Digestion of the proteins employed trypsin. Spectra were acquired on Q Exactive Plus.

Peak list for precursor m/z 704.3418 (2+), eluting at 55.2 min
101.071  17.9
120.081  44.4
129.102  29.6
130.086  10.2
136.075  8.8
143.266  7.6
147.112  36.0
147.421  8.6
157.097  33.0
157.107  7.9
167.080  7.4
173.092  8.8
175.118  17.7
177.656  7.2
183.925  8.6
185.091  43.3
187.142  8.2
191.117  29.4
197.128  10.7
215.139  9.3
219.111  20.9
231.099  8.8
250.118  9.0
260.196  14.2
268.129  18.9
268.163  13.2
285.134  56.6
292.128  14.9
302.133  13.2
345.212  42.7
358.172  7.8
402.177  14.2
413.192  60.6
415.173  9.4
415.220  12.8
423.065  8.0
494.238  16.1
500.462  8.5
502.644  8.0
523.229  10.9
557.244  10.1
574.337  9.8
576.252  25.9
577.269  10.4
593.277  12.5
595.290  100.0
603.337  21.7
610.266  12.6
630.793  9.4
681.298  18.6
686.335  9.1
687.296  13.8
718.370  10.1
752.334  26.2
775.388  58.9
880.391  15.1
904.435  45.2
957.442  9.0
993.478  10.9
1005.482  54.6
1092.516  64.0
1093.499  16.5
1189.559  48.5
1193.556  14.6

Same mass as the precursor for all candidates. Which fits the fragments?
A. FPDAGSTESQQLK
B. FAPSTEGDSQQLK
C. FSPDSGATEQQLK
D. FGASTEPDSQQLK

It is B, FAPSTEGDSQQLK. Tally of matched b and y ions: 3 for A, 11 for B, 2 for C and 4 for D.

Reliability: high
Fragment assignments: y1 (147.112) | y2 (260.196) | y5 (603.337) | y6 (718.370) | y7 (775.388) | y8 (904.435) | y9 (1005.482) | y10 (1092.516) | y11 (1189.559) | y11^2 (595.290) | b2 (219.111) | y1-18 (129.102) | y1-17 (130.086) | y9-18^2 (494.238) | a2 (191.117) | int. PS-28 (157.097) | int. PS-18 (167.080) | int. PS (185.091) | int. TE (231.099) | imm. Q (101.071) | imm. F (120.081)